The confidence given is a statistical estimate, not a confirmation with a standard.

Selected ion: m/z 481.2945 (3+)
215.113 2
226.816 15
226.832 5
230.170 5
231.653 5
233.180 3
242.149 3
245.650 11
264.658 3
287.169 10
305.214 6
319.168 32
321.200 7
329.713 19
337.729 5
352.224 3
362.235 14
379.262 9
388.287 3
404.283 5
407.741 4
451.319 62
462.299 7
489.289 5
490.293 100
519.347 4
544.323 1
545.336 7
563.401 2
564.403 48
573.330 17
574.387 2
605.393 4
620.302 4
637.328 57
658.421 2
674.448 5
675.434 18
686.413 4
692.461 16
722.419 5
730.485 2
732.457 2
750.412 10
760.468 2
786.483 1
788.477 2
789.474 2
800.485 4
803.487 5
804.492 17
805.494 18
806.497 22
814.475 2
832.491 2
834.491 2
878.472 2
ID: [TMTpro]-GQM[Oxidation]IQLK[TMTpro]
Confidence: 99%
Mods: a TMTpro tag on the N-terminus, oxidation on M3 and a TMTpro tag on K7
Elemental formula: C51[13C]14H114N12[15N]4O17S
Monoisotopic mass: 1440.8620 Da
Mass error: -0.2 ppm
Protein match: ABC-type Dipeptide transport protein, periplasmic (dppA, Q6MQU9)
Species: Bdellovibrio bacteriovorus
Order taken from the database: none
Fragment matches: 242.15 internal IQ, 305.21 whole tag, 362.24 b1, 451.32 y1, 462.30 a2, 490.29 b2, 564.40 y2, 573.33 b3-CH4SO, 620.30 b3-NH3, 637.33 b3, 674.45 y3-H2O, 675.43 y3-NH3, 686.41 b4-CH4SO, 692.46 y3, 722.42 a4, 750.41 b4, 814.48 b5-CH4SO, 878.47 b5

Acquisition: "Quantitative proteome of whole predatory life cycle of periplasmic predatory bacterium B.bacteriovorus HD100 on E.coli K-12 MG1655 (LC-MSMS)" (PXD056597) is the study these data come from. Sample origin: Bdellovibrio bacteriovorus HD100. Experimental condition: strain: HD100 and K-12 MG1655; material: cell pellet; genotype: wild type; medium: Ca/HEPES buffer. Peptides were generated by digestion with trypsin. Source instrument: Orbitrap Fusion Lumos.